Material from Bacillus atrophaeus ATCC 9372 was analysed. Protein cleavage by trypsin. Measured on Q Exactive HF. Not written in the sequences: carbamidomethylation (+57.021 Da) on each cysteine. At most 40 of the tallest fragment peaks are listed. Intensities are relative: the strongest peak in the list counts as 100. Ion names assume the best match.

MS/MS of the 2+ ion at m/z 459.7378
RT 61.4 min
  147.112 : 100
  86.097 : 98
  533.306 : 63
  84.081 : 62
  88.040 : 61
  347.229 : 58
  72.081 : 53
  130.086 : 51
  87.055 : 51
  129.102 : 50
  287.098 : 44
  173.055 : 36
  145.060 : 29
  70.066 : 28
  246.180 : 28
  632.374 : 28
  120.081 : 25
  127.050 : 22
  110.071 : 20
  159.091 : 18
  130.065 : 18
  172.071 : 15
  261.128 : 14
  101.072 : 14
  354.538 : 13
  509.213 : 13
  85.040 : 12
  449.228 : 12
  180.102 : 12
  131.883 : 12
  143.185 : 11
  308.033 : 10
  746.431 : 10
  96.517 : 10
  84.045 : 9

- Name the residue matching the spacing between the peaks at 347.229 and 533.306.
  Gap 186.077: tryptophan (W), residue mass 186.079.

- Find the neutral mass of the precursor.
  917.461 Da, the result of (m/z minus 1.00728) times 2.

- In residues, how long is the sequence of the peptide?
  Residues: 8.

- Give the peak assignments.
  {"y1 +K": 147.112, "y2 +V": 246.180, "y3 +T": 347.229, "y4 +W": 533.306, "y5 +V": 632.374, "b2 +DG": 173.055, "b3 +N": 287.098, "y1-18": 129.102, "y1-17": 130.086, "a1": 88.040, "a2": 145.060, "GN internal": 172.071, "imm(V)": 72.081, "imm(K-17)": 84.081, "imm(N)": 87.055, "imm(W)": 159.091}

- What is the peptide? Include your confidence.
  DGNVWTVK
Estimated probability: 0.99
Close rivals: nothing close

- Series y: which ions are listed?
  y1, y2, y3, y4 and y5.

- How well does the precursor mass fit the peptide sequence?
  The calculated m/z equals 459.7376; accordingly, the error equals +0.4 ppm.

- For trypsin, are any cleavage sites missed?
  None were missed.